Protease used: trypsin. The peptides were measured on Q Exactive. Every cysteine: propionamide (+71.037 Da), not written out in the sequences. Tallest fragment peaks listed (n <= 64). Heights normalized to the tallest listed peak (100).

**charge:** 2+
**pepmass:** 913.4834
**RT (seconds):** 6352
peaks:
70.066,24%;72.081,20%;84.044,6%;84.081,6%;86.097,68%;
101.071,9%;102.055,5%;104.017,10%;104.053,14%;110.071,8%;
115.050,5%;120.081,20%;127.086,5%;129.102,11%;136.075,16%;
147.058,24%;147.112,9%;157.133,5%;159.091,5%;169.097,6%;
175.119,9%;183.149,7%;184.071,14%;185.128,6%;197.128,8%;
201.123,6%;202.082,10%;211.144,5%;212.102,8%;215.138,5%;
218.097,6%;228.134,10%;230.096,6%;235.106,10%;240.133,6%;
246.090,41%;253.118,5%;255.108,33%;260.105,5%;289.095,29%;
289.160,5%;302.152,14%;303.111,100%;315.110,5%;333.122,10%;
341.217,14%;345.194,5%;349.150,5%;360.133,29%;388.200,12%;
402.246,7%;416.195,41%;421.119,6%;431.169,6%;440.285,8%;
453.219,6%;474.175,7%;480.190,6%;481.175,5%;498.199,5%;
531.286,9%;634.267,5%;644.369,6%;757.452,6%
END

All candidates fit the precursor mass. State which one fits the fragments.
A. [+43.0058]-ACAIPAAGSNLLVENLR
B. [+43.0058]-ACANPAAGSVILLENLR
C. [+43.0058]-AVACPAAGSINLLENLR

Which one? B, [+43.0058]-ACANPAAGSVILLENLR. Matched b and y ions by option: 6 for A, 9 for B and 6 for C.

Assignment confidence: highly likely
Annotation: [(70.066, "immonium P"), (72.081, "immonium V"), (84.044, "immonium E-H2O"), (86.097, "immonium L/I"), (102.055, "immonium E"), (115.050, "b1"), (175.119, "y1"), (240.133, "PAA internal"), (289.095, "b2"), (360.133, "b3"), (402.246, "y3"), (474.175, "b4"), (531.286, "y4"), (644.369, "y5"), (757.452, "y6")]